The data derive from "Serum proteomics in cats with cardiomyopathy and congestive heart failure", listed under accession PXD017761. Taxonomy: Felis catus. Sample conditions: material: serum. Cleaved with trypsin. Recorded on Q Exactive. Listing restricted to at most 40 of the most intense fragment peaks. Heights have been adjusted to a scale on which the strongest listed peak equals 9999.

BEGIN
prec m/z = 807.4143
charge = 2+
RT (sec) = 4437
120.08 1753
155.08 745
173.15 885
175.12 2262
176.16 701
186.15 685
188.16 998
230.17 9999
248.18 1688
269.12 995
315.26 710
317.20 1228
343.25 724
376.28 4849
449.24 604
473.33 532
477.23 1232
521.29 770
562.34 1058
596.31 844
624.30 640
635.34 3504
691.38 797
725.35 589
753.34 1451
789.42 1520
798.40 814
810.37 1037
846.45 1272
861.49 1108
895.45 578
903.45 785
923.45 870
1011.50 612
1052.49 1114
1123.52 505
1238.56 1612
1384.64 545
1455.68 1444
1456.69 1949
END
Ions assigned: y1 +K(tmt) (376.28), y3 +AD (562.34), y4 +E (691.38), y6 +GL (861.49), b1 +(tmt)-S (317.20), b2 +C(cam) (477.23), b3 +F (624.30), b4 +E (753.34), b5 +G (810.37), b6 +L (923.45), b7 +E (1052.49), b8 +A (1123.52), b9 +D (1238.56), a2 (449.24), a3 (596.31), a4 (725.35), a6 (895.45), prec-H2O^2 (798.40), immonium F (120.08), intact tag (230.17)
Leading candidate: (tmt)-SC(cam)FEGLEADK(tmt) [0.99]
Elemental formula: C64[13C]8H114N14[15N]2O23S | Calculated monoisotopic mass: 1612.8173 Da | Precursor error: -2.0 ppm | Explained intensity: 58% | Neutral mass: 1612.814 Da | Order taken from the database: none